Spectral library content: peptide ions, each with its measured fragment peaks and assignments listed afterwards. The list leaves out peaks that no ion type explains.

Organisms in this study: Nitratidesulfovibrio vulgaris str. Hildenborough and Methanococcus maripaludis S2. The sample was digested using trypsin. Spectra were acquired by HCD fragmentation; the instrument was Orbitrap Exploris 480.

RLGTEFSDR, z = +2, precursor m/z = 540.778
productMz: 112.087; int: 73; ann: imm. R-NH3
productMz: 120.081; int: 66; ann: imm. F
productMz: 157.109; int: 68; ann: y1-H2O
productMz: 158.093; int: 74; ann: y1-NH3
productMz: 175.119; int: 587; ann: y1
productMz: 273.120; int: 57; ann: y2-NH3
productMz: 360.153; int: 57; ann: y3-NH3
productMz: 507.222; int: 23; ann: y4-NH3
productMz: 524.249; int: 126; ann: y4
productMz: 529.310; int: 35; ann: a5
productMz: 531.772; int: 207; ann: prec-H2O++
productMz: 532.264; int: 999; ann: prec-NH3++
productMz: 557.305; int: 213; ann: b5
productMz: 676.379; int: 29; ann: a6
productMz: 687.351; int: 26; ann: b6-NH3
productMz: 704.376; int: 102; ann: b6
productMz: 763.413; int: 33; ann: a7
productMz: 773.393; int: 26; ann: b7-H2O
productMz: 791.405; int: 74; ann: b7
productMz: 811.360; int: 180; ann: y7
productMz: 888.427; int: 23; ann: b8-H2O
productMz: 889.407; int: 103; ann: b8-NH3
productMz: 906.433; int: 599; ann: b8
productMz: 924.447; int: 280; ann: y8
Probability: 99%